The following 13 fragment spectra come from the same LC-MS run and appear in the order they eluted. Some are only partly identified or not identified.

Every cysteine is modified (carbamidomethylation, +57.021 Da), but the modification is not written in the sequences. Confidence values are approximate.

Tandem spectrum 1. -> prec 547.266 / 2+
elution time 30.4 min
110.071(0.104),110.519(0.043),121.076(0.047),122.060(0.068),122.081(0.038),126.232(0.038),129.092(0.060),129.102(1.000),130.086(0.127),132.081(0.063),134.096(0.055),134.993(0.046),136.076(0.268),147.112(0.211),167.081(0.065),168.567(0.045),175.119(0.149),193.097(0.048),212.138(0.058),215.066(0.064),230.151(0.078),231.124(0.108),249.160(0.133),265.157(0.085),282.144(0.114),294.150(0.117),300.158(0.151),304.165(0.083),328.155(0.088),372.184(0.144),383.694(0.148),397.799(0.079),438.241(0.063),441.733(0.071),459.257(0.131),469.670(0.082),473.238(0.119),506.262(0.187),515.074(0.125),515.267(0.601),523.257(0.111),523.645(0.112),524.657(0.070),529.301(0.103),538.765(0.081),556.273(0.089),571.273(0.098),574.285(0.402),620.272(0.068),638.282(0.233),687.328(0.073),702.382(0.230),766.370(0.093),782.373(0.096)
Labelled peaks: y1 +K (147.112) | y2 +M[Oxidation] (294.150) | y5 +GAT (523.257) | y6 +D (638.282) | y7 +K (766.370) | y7^2+ (383.694) | b2 +[Formyl]-EG (215.066) | b3 +I (328.155) | b5 +KD (571.273) | y1-H2O (129.102) | y1-NH3 (130.086) | y2-CH4SO (230.151) | y5-CH4SO (459.257) | y6-CH4SO (574.285) | y6-H2O (620.272) | y7-CH4SO (702.382) | b4-H2O (438.241) | b8-H2O (782.373) | a3 (300.158) | precursor-CH4SO^2+ (515.267)
Shortlist:
1) [Formyl]-EGIKDGATM[Oxidation]K [85%]

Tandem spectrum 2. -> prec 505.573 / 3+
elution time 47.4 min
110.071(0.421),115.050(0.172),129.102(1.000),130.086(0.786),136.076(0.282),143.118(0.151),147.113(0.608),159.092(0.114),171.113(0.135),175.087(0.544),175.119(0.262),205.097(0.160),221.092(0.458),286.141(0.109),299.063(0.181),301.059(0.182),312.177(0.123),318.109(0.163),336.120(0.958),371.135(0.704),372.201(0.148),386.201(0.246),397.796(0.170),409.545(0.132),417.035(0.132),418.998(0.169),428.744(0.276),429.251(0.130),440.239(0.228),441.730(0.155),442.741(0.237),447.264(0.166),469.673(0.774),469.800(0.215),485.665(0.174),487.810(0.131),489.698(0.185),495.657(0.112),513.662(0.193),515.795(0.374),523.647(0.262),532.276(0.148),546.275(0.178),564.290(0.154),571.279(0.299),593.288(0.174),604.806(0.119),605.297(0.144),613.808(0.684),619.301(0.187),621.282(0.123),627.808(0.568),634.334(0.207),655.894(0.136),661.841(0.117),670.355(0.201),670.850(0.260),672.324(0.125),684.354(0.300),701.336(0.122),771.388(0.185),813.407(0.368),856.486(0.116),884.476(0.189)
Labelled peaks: y1 +R (175.119) | y2 +H (312.177) | y3 +Q (440.239) | y4 +M (571.279) | y4^2+ (286.141) | y5 +I (684.354) | y6 +E (813.407) | y9^2+ +DAK (564.290) | y11^2+ +SE (672.324) | b2 +GG (115.050) | imm. H (110.071)
Shortlist:
1) GGGSEDAKEIMQHR [90%]

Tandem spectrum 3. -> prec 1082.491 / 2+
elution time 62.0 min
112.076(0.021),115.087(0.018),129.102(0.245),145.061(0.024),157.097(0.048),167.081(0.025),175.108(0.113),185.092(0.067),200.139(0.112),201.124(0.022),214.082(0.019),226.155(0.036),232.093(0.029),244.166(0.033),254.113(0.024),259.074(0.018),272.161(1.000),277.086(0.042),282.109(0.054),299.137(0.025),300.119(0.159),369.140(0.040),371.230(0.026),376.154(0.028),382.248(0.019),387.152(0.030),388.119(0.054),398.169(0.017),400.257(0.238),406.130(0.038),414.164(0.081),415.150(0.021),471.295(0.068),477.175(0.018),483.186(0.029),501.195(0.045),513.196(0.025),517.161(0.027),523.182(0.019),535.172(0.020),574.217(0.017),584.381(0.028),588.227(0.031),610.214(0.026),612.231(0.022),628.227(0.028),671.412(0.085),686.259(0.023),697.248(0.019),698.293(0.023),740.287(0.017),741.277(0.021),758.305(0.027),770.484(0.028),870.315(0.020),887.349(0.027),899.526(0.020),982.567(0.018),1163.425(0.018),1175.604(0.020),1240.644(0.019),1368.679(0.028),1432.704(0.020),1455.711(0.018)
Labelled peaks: y2 +PK (244.166) | y3 +K[Formyl] (400.257) | y4 +A (471.295) | y5 +L (584.381) | y6 +S (671.412) | y7 +V (770.484) | y8 +E (899.526) | y10 +EM[Oxidation] (1175.604) | y13 +GAE (1432.704) | b2 +SG (145.061) | b3 +S (232.093) | y1-H2O (129.102) | y2-H2O (226.155) | y3-H2O (382.248) | y9-CH4SO (982.567) | y11-CH4SO (1240.644) | b3-H2O (214.082) | b5-H2O (398.169) | b6-H2O (513.196) | b7-NH3 (628.227)
Shortlist:
1) SGSPSDNSGAEEM[Oxidation]EVSLAK[Formyl]PK [85%]

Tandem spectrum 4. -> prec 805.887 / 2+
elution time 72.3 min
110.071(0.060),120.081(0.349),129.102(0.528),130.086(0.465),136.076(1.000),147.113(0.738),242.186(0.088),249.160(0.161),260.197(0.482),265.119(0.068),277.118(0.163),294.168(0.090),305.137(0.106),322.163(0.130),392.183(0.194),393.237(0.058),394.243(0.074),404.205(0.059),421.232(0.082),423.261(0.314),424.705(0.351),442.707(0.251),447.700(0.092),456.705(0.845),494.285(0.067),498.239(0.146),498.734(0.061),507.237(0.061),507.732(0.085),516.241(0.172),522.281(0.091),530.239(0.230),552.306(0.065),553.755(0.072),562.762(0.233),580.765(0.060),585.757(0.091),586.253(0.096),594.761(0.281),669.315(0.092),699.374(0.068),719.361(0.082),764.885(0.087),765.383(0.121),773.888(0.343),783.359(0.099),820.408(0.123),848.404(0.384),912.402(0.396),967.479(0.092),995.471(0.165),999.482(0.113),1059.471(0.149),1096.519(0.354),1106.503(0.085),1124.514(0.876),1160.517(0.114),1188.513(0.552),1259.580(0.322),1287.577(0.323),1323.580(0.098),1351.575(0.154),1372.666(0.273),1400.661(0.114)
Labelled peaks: y1 +K (147.113) | y2 +L (260.197) | y3 +Y (423.261) | y4 +E (552.306) | y5 +F (699.374) | b2 +[Formyl]-HR (322.163) | b3 +V (421.232) | b4 +T (522.281) | b5 +M[Oxidation] (669.315) | b6 +N (783.359) | b6^2+ (392.183) | b7 +E (912.402) | b7^2+ (456.705) | b8 +F (1059.471) | b8^2+ (530.239) | b9 +E (1188.513) | b9^2+ (594.761) | b10 +Y (1351.575) | y1-H2O (129.102) | y1-NH3 (130.086) | y2-H2O (242.186) | b2-NH3 (305.137) | b3-NH3 (404.205) | b6-CH4SO (719.361) | b7-CH4SO (848.404) | b7-H2O^2+ (447.700) | b8-CH4SO (995.471) | b9-CH4SO (1124.514) | b9-H2O^2+ (585.757) | b9-NH3^2+ (586.253) | b10-CH4SO (1287.577) | b11-CH4SO (1400.661) | a2 (294.168) | a3 (393.237) | a4 (494.285) | a9 (1160.517) | a10 (1323.580) | precursor-CH4SO^2+ (773.888) | int(EF) (277.118) | imm. H (110.071) | imm. F (120.081) | imm. Y (136.076)
Shortlist:
1) [Formyl]-HRVTM[Oxidation]NEFEYLK [85%]

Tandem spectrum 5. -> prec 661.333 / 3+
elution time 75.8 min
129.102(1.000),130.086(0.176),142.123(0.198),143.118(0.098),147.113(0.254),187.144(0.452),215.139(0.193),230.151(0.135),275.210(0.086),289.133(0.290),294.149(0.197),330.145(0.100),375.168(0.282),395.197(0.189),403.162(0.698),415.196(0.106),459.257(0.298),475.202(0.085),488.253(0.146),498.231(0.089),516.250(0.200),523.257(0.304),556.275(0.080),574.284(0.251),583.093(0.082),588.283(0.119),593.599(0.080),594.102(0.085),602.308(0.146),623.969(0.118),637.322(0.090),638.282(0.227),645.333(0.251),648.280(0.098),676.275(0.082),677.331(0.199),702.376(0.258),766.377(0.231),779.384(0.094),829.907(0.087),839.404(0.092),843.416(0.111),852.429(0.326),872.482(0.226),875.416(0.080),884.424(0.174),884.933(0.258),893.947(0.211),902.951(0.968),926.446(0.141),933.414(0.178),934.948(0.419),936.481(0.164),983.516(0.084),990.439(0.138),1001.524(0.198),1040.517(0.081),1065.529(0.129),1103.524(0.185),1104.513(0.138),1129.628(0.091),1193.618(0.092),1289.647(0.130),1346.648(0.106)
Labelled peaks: y1 +K (147.113) | y2 +M[Oxidation] (294.149) | y3 +T (395.197) | y5 +GA (523.257) | y6 +D (638.282) | y7 +K (766.377) | y9 +GI (936.481) | y10 +E (1065.529) | y11 +K (1193.618) | y12^2+ +C (677.331) | y16^2+ (884.424) | y17^2+ +T (934.948) | b2 +IT (215.139) | b5 +D[Dehydrated]FG (516.250) | b10 (1103.524) | y1-H2O (129.102) | y1-NH3 (130.086) | y2-CH4SO (230.151) | y5-CH4SO (459.257) | y6-CH4SO (574.284) | y7-CH4SO (702.376) | y9-CH4SO (872.482) | y10-CH4SO (1001.524) | y11-CH4SO (1129.628) | y12-CH4SO (1289.647) | y12-CH4SO^2+ (645.333) | y16-CH4SO^2+ (852.429) | y16-H2O^2+ (875.416) | y17-CH4SO^2+ (902.951) | y17-NH3^2+ (926.446) | b5-H2O (498.231) | a2 (187.144) | a5 (488.253) | int(TD[Dehydrated]FG) (403.162) | int(D[Dehydrated]FGL) (415.196) | y16^2+ isotope (884.933)
Shortlist:
1) ITD[Dehydrated]FGLCKEGIKDGATM[Oxidation]K [85%]

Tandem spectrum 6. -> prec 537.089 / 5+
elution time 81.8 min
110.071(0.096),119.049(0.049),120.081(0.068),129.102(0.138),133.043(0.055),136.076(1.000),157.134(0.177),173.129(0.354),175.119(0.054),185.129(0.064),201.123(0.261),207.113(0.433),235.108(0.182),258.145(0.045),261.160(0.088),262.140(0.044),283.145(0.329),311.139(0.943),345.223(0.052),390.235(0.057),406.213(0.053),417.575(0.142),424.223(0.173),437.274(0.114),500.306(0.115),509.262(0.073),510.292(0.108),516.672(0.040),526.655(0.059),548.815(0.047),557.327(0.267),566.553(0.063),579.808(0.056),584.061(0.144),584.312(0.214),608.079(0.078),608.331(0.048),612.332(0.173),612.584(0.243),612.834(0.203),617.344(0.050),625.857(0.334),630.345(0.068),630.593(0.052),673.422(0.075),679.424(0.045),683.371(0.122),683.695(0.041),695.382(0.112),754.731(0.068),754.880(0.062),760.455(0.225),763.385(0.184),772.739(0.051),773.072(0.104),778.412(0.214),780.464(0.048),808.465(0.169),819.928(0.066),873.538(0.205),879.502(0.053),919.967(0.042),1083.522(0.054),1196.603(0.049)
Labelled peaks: y1 +R (175.119) | y3 +LG (345.223) | y9^2+ (500.306) | y10^2+ +N (557.327) | y11^2+ +H (625.857) | y11^3+ (417.575) | y12^2+ +D (683.371) | y13^2+ +C (763.385) | y13^3+ (509.262) | y14^2+ +L (819.928) | y16^2+ +AE (919.967) | y18^3+ +PL (683.695) | y20^3+ +GR (754.731) | y21^3+ +A (778.412) | b2 +YA (235.108) | y10-NH3^2+ (548.815) | y11-NH3^2+ (617.344) | y13-NH3^2+ (754.880) | a2 (207.113) | imm. H (110.071) | imm. C(cam) (133.043) | imm. Y (136.076)
Shortlist:
1) YALAGRPLAELCDHNAKVARELGR picked at isotope +1 [99%]

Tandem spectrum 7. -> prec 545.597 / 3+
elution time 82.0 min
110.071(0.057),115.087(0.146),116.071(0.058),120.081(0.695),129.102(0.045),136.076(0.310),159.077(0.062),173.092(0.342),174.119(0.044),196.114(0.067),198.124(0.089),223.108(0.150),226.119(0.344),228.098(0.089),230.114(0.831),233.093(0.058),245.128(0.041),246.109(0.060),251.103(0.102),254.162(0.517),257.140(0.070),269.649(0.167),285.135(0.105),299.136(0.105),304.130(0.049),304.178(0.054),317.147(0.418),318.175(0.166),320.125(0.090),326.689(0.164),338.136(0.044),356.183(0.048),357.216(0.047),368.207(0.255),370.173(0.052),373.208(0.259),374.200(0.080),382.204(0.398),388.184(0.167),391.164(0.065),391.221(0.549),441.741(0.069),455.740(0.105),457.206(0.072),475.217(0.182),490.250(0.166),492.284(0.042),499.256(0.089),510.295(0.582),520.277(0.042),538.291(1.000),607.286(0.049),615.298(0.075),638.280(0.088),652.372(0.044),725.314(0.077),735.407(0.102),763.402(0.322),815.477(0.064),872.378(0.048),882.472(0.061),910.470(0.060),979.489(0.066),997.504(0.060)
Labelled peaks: y2 +T[Dehydrated]A (173.092) | y3 +G (230.114) | y4 +S (317.147) | y5 +A (388.184) | y6 +S (475.217) | y7 +Y (638.280) | y8 +S (725.314) | y9 +F (872.378) | b2 +RP (254.162) | b3 +H (391.221) | b3^2+ (196.114) | b4 +F (538.291) | b4^2+ (269.649) | b5^2+ +P (318.175) | b6 +Q (763.402) | b6^2+ (382.204) | b7 +F (910.470) | b7^2+ (455.740) | b8 +S (997.504) | b8^2+ (499.256) | y4-H2O (299.136) | y5-H2O (370.173) | y6-H2O (457.206) | b3-H2O (373.208) | b4-H2O (520.277) | b8-H2O (979.489) | b8-H2O^2+ (490.250) | b10-H2O^2+ (615.298) | a4 (510.295) | a6 (735.407) | a7 (882.472) | int(SA) (159.077) | int(PQ-CO) (198.124) | int(SY-CO) (223.108) | int(PQ) (226.119) | int(SGT[Dehydrated]) (228.098) | int(SY-H2O) (233.093) | int(FP) (245.128) | int(SAS) (246.109) | int(SY) (251.103) | int(HF-CO) (257.140) | int(HF) (285.135) | int(SYS-H2O) (320.125) | int(SYS) (338.136) | imm. H (110.071) | imm. F (120.081) | imm. Y (136.076)
Shortlist:
1) RPHFPQFSYSASGT[Dehydrated]A [45%]
2) RPHFPQFSYSAS[Dehydrated]GTA [30%]
3) RPHFPQFSYS[Dehydrated]ASGTA [10%]
Same sequence; the site is what is uncertain.

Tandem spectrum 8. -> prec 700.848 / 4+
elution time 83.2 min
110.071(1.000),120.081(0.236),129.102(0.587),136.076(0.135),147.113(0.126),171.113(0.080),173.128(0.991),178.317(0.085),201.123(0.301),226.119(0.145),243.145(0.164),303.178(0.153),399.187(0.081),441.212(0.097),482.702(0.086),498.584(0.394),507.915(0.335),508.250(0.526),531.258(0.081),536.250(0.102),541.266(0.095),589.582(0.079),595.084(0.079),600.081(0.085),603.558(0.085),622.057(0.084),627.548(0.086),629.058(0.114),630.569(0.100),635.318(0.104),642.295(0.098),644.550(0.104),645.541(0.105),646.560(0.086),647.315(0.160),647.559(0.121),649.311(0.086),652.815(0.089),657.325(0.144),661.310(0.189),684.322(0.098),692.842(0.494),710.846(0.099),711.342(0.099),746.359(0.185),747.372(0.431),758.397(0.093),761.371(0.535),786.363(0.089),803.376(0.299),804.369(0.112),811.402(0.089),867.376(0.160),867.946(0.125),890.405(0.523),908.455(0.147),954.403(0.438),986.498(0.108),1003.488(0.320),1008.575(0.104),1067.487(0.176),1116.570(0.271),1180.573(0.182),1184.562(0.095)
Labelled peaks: y1 +K (147.113) | y3 +FM[Oxidation] (441.212) | y8 (867.376) | y9 +S (954.403) | y10 +L (1067.487) | y11 +L (1180.573) | b2 +TV (201.123) | b8 (986.498) | b11^2+ +PTE (657.325) | b12^2+ +A (692.842) | b13^2+ +H (761.371) | b13^3+ (507.915) | y1-H2O (129.102) | y5-CH4SO (531.258) | y8-CH4SO (803.376) | y9-CH4SO (890.405) | y10-CH4SO (1003.488) | y11-CH4SO (1116.570) | b12-NH3^2+ (684.322) | a2 (173.128) | int(NK) (243.145) | int(PTEA) (399.187) | int(PTEAH) (536.250) | int(PTEAHV) (635.318) | imm. H (110.071) | imm. F (120.081) | b13^3+ isotope (508.250)
Shortlist:
1) TVNKVCFHPTEAHVLLSGSQD[Dehydrated]GFM[Oxidation]K [30%]
2) TVNKVCFHPTEAHVLLSGS[Dehydrated]QDGFM[Oxidation]K [5%]
Same sequence; the site is what is uncertain.

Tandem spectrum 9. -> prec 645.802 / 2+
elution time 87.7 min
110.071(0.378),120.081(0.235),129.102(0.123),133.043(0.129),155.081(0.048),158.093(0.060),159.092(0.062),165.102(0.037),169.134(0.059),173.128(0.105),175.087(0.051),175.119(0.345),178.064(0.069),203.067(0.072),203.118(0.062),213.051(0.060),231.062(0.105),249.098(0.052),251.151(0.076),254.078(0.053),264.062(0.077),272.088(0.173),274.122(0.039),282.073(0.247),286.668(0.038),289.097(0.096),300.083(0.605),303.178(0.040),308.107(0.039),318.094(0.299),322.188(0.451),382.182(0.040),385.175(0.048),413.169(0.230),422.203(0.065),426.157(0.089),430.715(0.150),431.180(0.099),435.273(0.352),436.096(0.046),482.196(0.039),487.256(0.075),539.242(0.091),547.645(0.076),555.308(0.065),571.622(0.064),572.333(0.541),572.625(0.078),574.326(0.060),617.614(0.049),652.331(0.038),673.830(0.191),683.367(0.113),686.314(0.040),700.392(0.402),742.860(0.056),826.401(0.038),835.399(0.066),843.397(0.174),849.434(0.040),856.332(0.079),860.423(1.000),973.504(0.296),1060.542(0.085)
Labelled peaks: y1 +R (175.119) | y2 +F (322.188) | y3 +L (435.273) | y4 +H (572.333) | y5 +Q (700.392) | y6 +C (860.423) | y6^2+ (430.715) | y7 +L (973.504) | y7^2+ (487.256) | y8 +S (1060.542) | b2 +[Formyl]-DS (231.062) | b3 +S (318.094) | b4 +L (431.180) | b7 +CQH (856.332) | y1-NH3 (158.093) | y4-NH3 (555.308) | y5-NH3 (683.367) | y6-NH3 (843.397) | y6-NH3^2+ (422.203) | b2-H2O (213.051) | b3-H2O (300.083) | b4-H2O (413.169) | a2 (203.067) | int(HL) (251.151) | int(LC) (274.122) | int(CQ) (289.097) | int(CQH) (426.157) | int(LCQH) (539.242) | imm. H (110.071) | imm. F (120.081) | imm. C(cam) (133.043)
Shortlist:
1) [Formyl]-DSSLCQHLFR [90%]

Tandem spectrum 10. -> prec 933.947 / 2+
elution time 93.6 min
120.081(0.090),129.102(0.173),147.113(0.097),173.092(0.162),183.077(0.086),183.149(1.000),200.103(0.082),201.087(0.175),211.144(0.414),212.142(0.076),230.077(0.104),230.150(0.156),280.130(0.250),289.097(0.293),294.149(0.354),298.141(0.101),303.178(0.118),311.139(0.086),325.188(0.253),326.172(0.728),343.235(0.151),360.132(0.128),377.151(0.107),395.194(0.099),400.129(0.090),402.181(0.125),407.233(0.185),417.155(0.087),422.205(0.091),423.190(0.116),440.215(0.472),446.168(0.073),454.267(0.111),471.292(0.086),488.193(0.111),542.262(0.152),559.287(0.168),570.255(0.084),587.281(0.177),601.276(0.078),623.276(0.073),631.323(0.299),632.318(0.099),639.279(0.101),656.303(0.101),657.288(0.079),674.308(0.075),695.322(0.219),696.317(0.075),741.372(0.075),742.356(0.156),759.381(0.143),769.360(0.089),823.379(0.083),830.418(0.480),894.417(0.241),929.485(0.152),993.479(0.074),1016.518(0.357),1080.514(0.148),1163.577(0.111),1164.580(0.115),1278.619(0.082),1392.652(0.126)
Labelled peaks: y1 +K (147.113) | y2 +M[Oxidation] (294.149) | y3 +L (407.233) | y5 +CQ (695.322) | y6 +Q (823.379) | y7 +A (894.417) | y8 +V (993.479) | y9 +S (1080.514) | b2 +EA (201.087) | b3 +P (298.141) | y1-H2O (129.102) | y2-CH4SO (230.150) | y3-CH4SO (343.235) | y4-CH4SO (471.292) | y5-CH4SO (631.323) | y6-CH4SO (759.381) | y7-CH4SO (830.418) | y8-CH4SO (929.485) | y9-CH4SO (1016.518) | y12-CH4SO (1392.652) | b2-H2O (183.077) | b3-H2O (280.130) | a2 (173.092) | int(PLN[Deamidated]) (326.172) | int(AQC) (360.132) | int(CQL) (402.181) | int(QCQ) (417.155) | int(PLN[Deamidated]N) (440.215) | int(AQCQ) (488.193) | int(PLN[Deamidated]NF) (587.281) | imm. F (120.081)
Shortlist:
1) EAPLN[Deamidated]NFSVAQCQLM[Oxidation]K [65%]
2) EAPLNN[Deamidated]FSVAQCQLM[Oxidation]K [30%]
Same sequence; the site is what is uncertain.

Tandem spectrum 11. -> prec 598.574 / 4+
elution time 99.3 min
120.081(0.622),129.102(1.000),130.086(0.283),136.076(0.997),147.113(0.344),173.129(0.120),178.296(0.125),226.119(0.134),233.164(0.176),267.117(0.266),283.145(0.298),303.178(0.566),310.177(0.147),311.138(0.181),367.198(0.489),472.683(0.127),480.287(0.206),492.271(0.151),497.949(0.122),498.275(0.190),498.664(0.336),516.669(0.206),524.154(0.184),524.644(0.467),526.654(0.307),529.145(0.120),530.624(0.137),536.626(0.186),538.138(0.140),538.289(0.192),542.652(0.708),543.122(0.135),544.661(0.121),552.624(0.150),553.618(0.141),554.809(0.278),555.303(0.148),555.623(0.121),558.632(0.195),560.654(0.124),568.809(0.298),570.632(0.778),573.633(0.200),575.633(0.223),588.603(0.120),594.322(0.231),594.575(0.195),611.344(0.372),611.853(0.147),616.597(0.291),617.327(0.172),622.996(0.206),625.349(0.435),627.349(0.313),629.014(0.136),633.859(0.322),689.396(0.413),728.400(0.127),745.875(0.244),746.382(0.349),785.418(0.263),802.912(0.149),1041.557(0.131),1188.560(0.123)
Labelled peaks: y1 +K (147.113) | y2 +Y (310.177) | y3 +G (367.198) | y4 +I (480.287) | y5 +F (627.349) | y6 +T (728.400) | y7 +G (785.418) | b8^2+ (568.809) | b9^2+ +L (625.349) | b10^2+ +K (689.396) | b11^3+ +N (497.949) | b13^3+ +DG (555.303) | b17^2+ (1041.557) | y1-H2O (129.102) | y1-NH3 (130.086) | precursor-NH3^4+ (594.322) | imm. F (120.081) | imm. Y (136.076) | precursor-NH3^4+ isotope (594.575)
Shortlist:
1) TW[Oxidation]RPRYFLLKNDGTFIGYK [65%]

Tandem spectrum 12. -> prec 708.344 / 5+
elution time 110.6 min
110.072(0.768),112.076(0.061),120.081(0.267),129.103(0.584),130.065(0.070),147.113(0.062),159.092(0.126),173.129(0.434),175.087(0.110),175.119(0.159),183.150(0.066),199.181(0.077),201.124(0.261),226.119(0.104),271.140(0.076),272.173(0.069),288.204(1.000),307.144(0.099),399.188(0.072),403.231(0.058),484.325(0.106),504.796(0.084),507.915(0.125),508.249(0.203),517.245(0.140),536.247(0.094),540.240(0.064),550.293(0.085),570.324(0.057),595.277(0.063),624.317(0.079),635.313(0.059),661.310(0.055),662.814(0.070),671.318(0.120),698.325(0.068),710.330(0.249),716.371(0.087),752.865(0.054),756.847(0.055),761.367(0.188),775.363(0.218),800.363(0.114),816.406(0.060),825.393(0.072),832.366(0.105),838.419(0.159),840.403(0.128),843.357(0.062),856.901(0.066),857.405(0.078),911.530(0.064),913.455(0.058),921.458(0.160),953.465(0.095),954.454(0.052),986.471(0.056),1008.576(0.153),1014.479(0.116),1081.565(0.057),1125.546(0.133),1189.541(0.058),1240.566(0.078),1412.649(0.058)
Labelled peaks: y1 +R (175.119) | y2 +L (288.204) | y3 +D (403.231) | y4 +F (550.293) | y5 +C (710.330) | y6 +K (838.419) | y9 +GFM[Oxidation] (1189.541) | y9^2+ (595.277) | y14^2+ (832.366) | b5 (570.324) | b8 +CFH (1014.479) | b11^2+ +PTE (671.318) | b12 +A (1412.649) | b13^2+ +H (775.363) | b13^3+ (517.245) | y7-CH4SO (921.458) | y9-CH4SO (1125.546) | y14-CH4SO^2+ (800.363) | y17-NH3^2+ (986.471) | b11-NH3^2+ (662.814) | b12-NH3^2+ (698.325) | a2 (201.124) | int(PTEA) (399.188) | int(PTEAH) (536.247) | int(PTEAHV) (635.313) | imm. H (110.072) | imm. F (120.081)
Shortlist:
1) [Formyl]-TVNKVCFHPTEAHVLLSGSQDGFM[Oxidation]KCFDLR [15%]
2) TVNK[Formyl]VCFHPTEAHVLLSGSQDGFM[Oxidation]KCFDLR [10%]
Same sequence; the site is what is uncertain.

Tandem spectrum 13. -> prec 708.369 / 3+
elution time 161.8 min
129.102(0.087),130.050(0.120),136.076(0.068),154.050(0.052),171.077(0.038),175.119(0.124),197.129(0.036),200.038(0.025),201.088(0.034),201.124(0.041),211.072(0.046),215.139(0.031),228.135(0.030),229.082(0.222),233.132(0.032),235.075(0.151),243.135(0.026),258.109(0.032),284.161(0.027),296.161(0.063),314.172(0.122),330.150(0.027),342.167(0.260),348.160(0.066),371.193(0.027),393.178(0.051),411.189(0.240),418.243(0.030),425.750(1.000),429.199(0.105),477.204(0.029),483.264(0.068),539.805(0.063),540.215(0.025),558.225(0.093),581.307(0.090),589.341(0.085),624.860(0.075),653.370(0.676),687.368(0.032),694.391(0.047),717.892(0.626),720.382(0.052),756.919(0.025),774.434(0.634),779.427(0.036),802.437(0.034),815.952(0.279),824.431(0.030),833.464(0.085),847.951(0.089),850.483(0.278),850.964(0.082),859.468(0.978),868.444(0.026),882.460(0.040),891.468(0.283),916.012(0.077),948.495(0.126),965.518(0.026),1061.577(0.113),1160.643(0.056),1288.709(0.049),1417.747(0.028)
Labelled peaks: y1 +R (175.119) | y4 +GVS (418.243) | y5 +Y (581.307) | y7^2+ +IR (425.750) | y8 +D (965.518) | y8^2+ (483.264) | y9^2+ +L (539.805) | y10^2+ +V (589.341) | y11^2+ +A (624.860) | y12^2+ +G (653.370) | y13^2+ +E (717.892) | y14^2+ +L (774.434) | y15^2+ +M[Oxidation] (847.951) | y16^2+ +S (891.468) | b2 +[Formyl]-AE (229.082) | b3 +I (342.167) | b4 +S (429.199) | y6-NH3 (720.382) | y7-NH3 (833.464) | y8-NH3 (948.495) | y9-NH3 (1061.577) | y10-NH3 (1160.643) | y12-NH3 (1288.709) | y13-NH3 (1417.747) | y15-CH4SO^2+ (815.952) | y16-CH4SO^2+ (859.468) | y16-H2O^2+ (882.460) | b2-H2O (211.072) | b4-H2O (411.189) | b5-H2O (558.225) | a2 (201.088) | a3 (314.172) | int(IS) (201.124) | int(EI-CO) (215.139) | int(GAV) (228.135) | int(SM[Oxidation]) (235.075) | int(EI) (243.135) | int(EGA) (258.109) | int(ISM[Oxidation]-H2O) (330.150) | int(ISM[Oxidation]) (348.160) | int(LEGA) (371.193) | int(EISM[Oxidation]) (477.204) | imm. Y (136.076)
Shortlist:
1) [Formyl]-AEISM[Oxidation]LEGAVLDIRYGVSR [90%]

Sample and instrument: The biological source of the sample is Homo sapiens. Conditions of this sample: strain: HEK293T; material: cells; genotype: HA-AKT1 overexpression; time: 48 h post transfection; extract: HA immunoprecipitation, AKT1 gel band. Digestion: trypsin. Recorded with HCD fragmentation (instrument: Orbitrap Fusion Lumos).